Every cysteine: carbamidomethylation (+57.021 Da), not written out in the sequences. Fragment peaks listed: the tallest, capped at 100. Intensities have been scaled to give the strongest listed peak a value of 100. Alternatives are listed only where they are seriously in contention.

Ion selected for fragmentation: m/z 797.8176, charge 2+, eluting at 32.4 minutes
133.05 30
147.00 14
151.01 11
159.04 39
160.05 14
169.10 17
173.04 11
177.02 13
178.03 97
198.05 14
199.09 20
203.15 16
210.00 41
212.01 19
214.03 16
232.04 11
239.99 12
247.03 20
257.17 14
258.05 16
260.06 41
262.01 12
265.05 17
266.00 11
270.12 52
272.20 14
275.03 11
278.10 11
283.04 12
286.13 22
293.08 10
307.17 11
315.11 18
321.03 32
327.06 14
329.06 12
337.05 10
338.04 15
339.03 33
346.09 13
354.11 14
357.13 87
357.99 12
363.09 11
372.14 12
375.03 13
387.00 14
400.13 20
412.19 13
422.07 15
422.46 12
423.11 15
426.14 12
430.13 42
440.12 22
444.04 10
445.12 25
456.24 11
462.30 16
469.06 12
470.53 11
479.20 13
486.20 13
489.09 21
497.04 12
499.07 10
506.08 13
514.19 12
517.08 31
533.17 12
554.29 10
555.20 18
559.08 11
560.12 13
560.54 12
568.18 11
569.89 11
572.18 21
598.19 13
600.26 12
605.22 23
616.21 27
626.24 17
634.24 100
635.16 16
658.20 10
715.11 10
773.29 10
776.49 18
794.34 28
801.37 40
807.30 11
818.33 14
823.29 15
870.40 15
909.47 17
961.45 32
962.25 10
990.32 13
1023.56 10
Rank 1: VGGACCPVCPGDSTGT - 85% / something else - 15%
PTMs: only the fixed ones
Calculated monoisotopic mass: 1593.6222 Da
Neutral mass: 1593.621 Da
Specificity: one end was not made by the enzyme
Order taken from the database: V1-G3, A4-C5, P7-V8, P10-S13, G15-T16
Ion assignments: 177.02 is y2 +GT, 278.10 is y3 +T, 634.24 is y7, 794.34 is y8 +C, 214.03 is b3 +VGG, 445.12 is b5 +AC, 605.22 is b6 +C, 801.37 is b8 +PV, 961.45 is b9 +C, 257.17 is a4, 635.16 is y7 M+1

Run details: Cleaved with trypsin. Fragment ions were generated by HCD. Fragment m/z values are accurate only to about 0.5.